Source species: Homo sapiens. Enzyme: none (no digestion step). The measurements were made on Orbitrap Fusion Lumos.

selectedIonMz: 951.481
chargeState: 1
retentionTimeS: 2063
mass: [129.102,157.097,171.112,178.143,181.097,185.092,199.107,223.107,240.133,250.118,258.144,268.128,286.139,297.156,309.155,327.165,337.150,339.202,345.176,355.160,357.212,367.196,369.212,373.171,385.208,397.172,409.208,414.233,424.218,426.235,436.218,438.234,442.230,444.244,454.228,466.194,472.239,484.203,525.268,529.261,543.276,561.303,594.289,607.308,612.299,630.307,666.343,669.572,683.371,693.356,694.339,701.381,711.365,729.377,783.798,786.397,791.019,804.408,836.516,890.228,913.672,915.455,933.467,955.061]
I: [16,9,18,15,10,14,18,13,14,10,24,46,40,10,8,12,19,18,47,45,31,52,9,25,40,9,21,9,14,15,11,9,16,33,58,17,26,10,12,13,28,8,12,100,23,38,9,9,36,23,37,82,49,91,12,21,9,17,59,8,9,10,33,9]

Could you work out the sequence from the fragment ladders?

Charge 1+ and m/z 951.481 put the neutral mass of the precursor at 950.474 Da.

y-ion series, C-terminus onward, starting at 19.018 (water plus a proton):
y2 223.107: +204.089 = a gap that fits F + G (order open)
y4 409.208: +186.101 = a gap that fits S + V (order open)
y6 607.308: +198.100 = a gap that fits P + T (order open)
y7 694.339: +87.031 = S
Last y -> MH+ (whole peptide): 257.14 = a gap that fits E + K, or R + T (order open)

Starting from a proton (1.007), the b series reads from the N-terminus:
b2 258.144: +257.137 = a gap that fits E + K, or R + T (order open)
b3 345.176: +87.032 = S
b4 442.230: +97.054 = P
b5 543.276: +101.046 = T
b6 630.307: +87.031 = S
b7 729.377: +99.070 = V
b8 786.397: +57.020 = G
Difference between MH+ less water and the last b ion: 147.07 = F

Combined: [257.137]SPTSVGF. These steps give only the mass of each gap.

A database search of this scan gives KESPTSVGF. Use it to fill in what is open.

KE weighs 257.138, for the gap of 257.137.
Peptide mass: 950.471 Da (calculated).

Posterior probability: 99%
Peaks accounted for:
* 223.11 = y2
* 258.14 = b2
* 268.13 = SPT-H2O internal
* 286.14 = SPT internal
* 345.18 = b3
* 373.17 = SPTS internal
* 385.21 = PTSV internal
* 409.21 = y4
* 414.23 = a4
* 424.22 = b4-H2O
* 442.23 = b4
* 525.27 = b5-H2O
* 543.28 = b5
* 607.31 = y6
* 612.30 = b6-H2O
* 630.31 = b6
* 694.34 = y7
* 701.38 = a7
* 711.37 = b7-H2O
* 729.38 = b7
* 786.40 = b8
* 933.47 = parent-H2O